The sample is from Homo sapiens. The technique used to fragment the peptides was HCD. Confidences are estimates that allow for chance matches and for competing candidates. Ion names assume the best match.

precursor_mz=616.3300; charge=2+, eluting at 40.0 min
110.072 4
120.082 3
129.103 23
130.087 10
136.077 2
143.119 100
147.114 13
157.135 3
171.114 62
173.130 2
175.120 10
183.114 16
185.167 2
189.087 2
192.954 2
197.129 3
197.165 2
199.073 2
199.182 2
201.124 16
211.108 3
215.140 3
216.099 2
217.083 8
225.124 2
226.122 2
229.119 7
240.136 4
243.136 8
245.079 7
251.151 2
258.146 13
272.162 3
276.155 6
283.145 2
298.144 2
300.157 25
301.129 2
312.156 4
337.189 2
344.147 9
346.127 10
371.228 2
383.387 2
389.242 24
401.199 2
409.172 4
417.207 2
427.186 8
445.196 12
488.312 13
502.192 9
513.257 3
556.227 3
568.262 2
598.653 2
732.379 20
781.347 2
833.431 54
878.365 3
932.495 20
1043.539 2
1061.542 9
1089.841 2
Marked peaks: 147.114 = y1+, 276.155 = y2+, 389.242 = y3+, 488.312 = y4+, 732.379 = y6+, 833.431 = y7+, 932.495 = y8+, 1061.542 = y9+, 171.114 = b2+, 300.157 = b3+, 129.103 = y1-H2O+, 130.087 = y1-NH3+, 258.146 = y2-H2O+, 371.228 = y3-H2O+, 1043.539 = y9-H2O+, 143.119 = a2+, 272.162 = a3+, 173.130 = internal VT-CO, 183.114 = internal VT-H2O, 189.087 = internal TD-CO, 199.073 = internal TD-H2O, 201.124 = internal VT, 211.108 = internal EV-H2O, 215.140 = internal LE-CO, 217.083 = internal TD, 225.124 = internal LE-H2O, 229.119 = internal EV, 243.136 = internal LE, 245.079 = internal DE, 344.147 = internal DEV, 346.127 = internal TDE, 445.196 = internal EVTD
Rank 1: GLEVTDEVLEK 0.99
Mods: none | Calculated mass: 1230.6343 Da | Precursor neutral mass: 1230.645 Da | Stretches of unproven order: G1-L2, D6-E7